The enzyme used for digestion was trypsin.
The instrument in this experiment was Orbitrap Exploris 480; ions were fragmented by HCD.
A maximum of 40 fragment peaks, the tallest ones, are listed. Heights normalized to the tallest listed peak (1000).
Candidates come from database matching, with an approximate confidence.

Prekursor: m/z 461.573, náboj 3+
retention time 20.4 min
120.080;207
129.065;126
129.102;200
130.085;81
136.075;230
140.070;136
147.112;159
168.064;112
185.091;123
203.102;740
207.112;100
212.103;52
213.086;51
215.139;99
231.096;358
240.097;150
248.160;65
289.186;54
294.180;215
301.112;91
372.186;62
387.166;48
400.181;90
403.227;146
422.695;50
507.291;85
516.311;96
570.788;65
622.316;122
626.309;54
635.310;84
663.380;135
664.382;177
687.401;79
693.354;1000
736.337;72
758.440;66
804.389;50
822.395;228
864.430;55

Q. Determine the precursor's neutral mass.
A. A neutral mass of 1381.697 Da follows from (m/z − 1.00728) × 3.

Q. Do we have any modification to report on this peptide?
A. The answer is no.

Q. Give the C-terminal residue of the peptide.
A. K (lysine).

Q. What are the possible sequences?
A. IEYLKETEETK, 99%

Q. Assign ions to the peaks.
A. y1-H2O at 129.102, y1-NH3 at 130.085, immonium Y at 136.075, y1 at 147.112, a2 at 215.139, y2 at 248.160, y9++ at 570.788, y10-H2O++ at 626.309, y10++ at 635.310, y6 at 736.337, y7 at 864.430

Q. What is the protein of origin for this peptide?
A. ATP synthase F(0) complex subunit B1, mitochondrial (asb-1, Q20053), residues 249 to 259.

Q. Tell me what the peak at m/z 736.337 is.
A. The peak at m/z 736.337 is assigned to y6, which represents the last 6 residues (ETEETK), charge 1+.

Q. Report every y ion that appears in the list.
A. y1, y2, y6, y7, y9 and y10.

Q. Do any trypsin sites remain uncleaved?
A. 1, C-terminal to K5.